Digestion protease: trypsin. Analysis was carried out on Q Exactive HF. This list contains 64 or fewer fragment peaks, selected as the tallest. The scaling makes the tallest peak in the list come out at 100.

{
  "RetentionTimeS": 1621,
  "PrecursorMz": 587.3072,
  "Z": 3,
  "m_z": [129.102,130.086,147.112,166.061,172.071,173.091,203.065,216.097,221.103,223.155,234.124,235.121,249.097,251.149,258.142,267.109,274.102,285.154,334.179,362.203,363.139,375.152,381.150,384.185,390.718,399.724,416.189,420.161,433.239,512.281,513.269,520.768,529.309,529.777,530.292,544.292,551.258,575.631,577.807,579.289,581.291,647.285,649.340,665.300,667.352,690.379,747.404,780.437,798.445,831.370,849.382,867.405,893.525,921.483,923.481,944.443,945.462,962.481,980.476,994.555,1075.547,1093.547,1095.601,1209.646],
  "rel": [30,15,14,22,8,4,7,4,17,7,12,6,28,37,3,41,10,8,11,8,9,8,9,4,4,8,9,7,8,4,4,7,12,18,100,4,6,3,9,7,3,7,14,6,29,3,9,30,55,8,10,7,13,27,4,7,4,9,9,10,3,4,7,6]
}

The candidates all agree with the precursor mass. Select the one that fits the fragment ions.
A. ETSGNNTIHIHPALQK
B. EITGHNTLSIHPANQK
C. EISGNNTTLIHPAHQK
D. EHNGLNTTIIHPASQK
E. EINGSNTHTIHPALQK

EHNGLNTTIIHPASQK, labeled D. How many b and y ions match? 2 for A, 1 for B, 1 for C, 21 for D and 1 for E.

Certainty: very high, 99%
Fragment matches:
- y5, 530.292
- b2, 267.109
- int(IH), 251.149
- y7, 780.437
- y1-H2O, 129.102
- y6, 667.352
- b2-H2O, 249.097
- y1-NH3, 130.086
- y6-H2O, 649.340
- y1, 147.112
- y8, 893.525
- y6²⁺, 334.179
- b8-H2O, 849.382
- y9, 994.555
- b3-H2O, 363.139
- b9, 980.476
- b9-H2O, 962.481
- b3, 381.150
- y14²⁺, 747.404
- int(NGL), 285.154
- y4, 433.239
- y3, 362.203
- int(NG), 172.071
- b8, 867.405
- y10, 1095.601
- b4-H2O, 420.161
- b6-H2O, 647.285
- int(IH-CO), 223.155
- b5, 551.258
- int(HP), 235.121
- y11, 1209.646
- b6, 665.300
- y5-H2O, 512.281
- y15³⁺, 544.292
- int(NT), 216.097
- y5-NH3, 513.269
- b10, 1093.547
- int(PASQ), 384.185
- y3-NH3²⁺, 173.091
- y7²⁺, 390.718
- b10-H2O, 1075.547
- y13²⁺, 690.379
- y2-NH3, 258.142